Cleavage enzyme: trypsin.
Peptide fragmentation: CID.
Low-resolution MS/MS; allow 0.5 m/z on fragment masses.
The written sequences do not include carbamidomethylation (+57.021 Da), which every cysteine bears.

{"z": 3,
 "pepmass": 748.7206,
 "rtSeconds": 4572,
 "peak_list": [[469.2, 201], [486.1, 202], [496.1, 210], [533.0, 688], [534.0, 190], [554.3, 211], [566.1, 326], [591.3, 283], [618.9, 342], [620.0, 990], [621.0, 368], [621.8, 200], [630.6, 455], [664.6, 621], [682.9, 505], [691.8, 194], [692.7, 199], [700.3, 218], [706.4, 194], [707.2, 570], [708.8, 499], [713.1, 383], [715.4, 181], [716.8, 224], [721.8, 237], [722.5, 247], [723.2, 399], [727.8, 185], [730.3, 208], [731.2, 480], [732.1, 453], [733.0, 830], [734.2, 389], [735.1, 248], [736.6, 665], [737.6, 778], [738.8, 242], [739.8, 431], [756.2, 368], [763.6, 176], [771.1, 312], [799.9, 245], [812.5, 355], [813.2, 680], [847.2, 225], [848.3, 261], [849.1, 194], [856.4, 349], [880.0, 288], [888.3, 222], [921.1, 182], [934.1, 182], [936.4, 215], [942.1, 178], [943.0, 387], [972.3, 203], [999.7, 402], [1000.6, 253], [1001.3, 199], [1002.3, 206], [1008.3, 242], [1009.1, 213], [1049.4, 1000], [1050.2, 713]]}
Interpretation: KIPYETYLVEQFLSN[+0.9840]GDVK (confidence 0.70)
Ions assigned: b18 2+ (1049.4); y6 (620.0); y7 (733.0); y5 (533.0); b13 2+ (813.2); b11 2+ (682.9); b17 2+ (999.7); y7 isotope (734.2); b12 2+ (756.2); y6 isotope (621.0); b14 2+ (856.4); b10 2+ or y11 2+ (618.9); y9 or b8 (1008.3); b9 2+ (554.3); y5 isotope (534.0); b16 2+ (942.1)